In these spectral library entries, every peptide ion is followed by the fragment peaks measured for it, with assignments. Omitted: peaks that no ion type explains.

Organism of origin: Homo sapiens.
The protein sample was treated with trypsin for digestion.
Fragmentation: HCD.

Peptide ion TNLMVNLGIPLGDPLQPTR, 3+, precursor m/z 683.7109
101.0713 (3) Q immonium / 183.1492 (26) int. IP-CO / 211.1439 (18) int. IP / 216.0977 (15) b2 /
228.1342 (4) int. NL / 268.1653 (5) int. GIP / 329.1817 (5) b3 / 356.2103 (4) y6^2 /
373.2180 (17) y3 / 383.1920 (28) int. PLGD / 501.2774 (6) y4 / 547.3029 (88) y10^2 /
559.2891 (3) b5 / 656.3044 (4) b6-NH3 / 673.3307 (4) b6 / 711.4139 (100) y6 /
786.4173 (4) b7 / 825.4249 (4) b8-H2O / 826.4066 (24) b8-NH3 / 843.4370 (15) b8 /
883.4630 (54) y8 / 928.5231 (3) a9 / 939.4950 (6) b9-NH3 / 956.5228 (5) b9 /
996.5471 (17) y9 / 1093.5983 (79) y10
Conf.: 0.99

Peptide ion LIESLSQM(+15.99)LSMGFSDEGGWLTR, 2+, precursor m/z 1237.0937
120.0813 (8) F immonium / 175.1192 (21) y1 / 199.0719 (6) int. ES-H2O / 199.1807 (27) a2 /
201.1232 (5) int. SL / 216.0981 (5) int. SQ / 217.0822 (7) int. ES / 227.1758 (26) b2 /
243.1338 (7) int. IE / 276.1020 (2) int. QM(+15.99) / 276.1671 (26) y2 / 312.1551 (15) int. IES-H2O /
330.1694 (9) int. IES / 356.2187 (14) b3 / 363.1343 (7) int. SQM(+15.99) / 389.2510 (31) y3 /
415.2556 (2) a4 / 425.2399 (28) b4-H2O / 443.2504 (23) b4 / 476.2173 (9) int. LSQM(+15.99) /
528.3384 (9) a5 / 538.3251 (13) b5-H2O / 556.3350 (10) b5 / 575.3326 (12) y4 /
625.3588 (6) b6-H2O / 632.3523 (12) y5 / 643.3670 (6) b6 / 689.3742 (37) y6 /
753.4120 (6) b7-H2O / 771.4247 (10) b7 / 818.4186 (34) y7 / 900.4477 (10) b8-H2O /
918.4609 (19) b8 / 933.4453 (19) y8 / 1003.5472 (4) a9 / 1013.5348 (7) b9-H2O /
1020.4761 (55) y9 / 1031.5465 (7) b9 / 1167.5449 (22) y10 / 1205.0862 (5) precursor-CH4SO^2 /
1206.5662 (4) y11-H2O / 1224.5684 (100) y11 / 1228.5787 (4) precursor-NH3^2 / 1249.6156 (4) b11 /
1355.6064 (47) y12 / 1424.6389 (4) y13-H2O / 1425.6311 (4) y13-H2O isotope / 1442.6410 (83) y13 /
1555.7274 (33) y14 / 1702.7633 (16) y15 / 1766.8036 (4) b16-H2O / 1830.8175 (7) y16 /
1853.8468 (12) y17-CH4SO / 1917.8636 (17) y17
Conf.: 0.99